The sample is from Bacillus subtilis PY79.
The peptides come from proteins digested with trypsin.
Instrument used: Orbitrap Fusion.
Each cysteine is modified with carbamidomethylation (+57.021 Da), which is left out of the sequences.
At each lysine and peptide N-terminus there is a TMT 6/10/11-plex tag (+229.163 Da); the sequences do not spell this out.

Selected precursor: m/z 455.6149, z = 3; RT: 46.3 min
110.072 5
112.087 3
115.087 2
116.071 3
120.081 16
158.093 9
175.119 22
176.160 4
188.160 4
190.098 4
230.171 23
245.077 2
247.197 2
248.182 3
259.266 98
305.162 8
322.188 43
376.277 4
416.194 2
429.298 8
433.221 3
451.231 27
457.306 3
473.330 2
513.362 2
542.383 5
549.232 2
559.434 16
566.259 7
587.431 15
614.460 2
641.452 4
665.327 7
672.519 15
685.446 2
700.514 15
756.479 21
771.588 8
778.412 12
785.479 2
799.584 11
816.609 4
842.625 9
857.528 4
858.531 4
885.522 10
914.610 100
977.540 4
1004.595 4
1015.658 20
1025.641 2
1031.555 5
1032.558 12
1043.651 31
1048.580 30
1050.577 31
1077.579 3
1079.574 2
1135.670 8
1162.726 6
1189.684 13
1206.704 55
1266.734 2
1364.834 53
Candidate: KLVDEFR
Assignment confidence: almost certain
Alternatives: none
Mods: only the fixed ones
Molecular formula: C57[13C]8H107N13[15N]2O16
Calculated mass: 1363.8229 Da
Explained intensity: 55%
Protein: Uncharacterized isochorismatase family protein YwoC (ywoC, P94573)
Position in protein: 38-44
Observed mass: 1363.823 Da
Residues the ladder does not order: none
Interpreted peaks: 112.09 = immonium R-17, 120.08 = immonium F, 158.09 = y1-17, 175.12 = y1, 230.17 = intact tag, 245.08 = int. DE, 305.16 = y2-17, 322.19 = y2, 433.22 = y3-18, 451.23 = y3, 549.23 = y4-17, 559.43 = a1, 566.26 = y4, 587.43 = b1, 665.33 = y5, 672.52 = a2, 700.51 = b2, 771.59 = a3, 778.41 = y6, 799.58 = b3, 914.61 = b4, 1015.66 = a5, 1025.64 = b5-18, 1043.65 = b5, 1364.83 = prec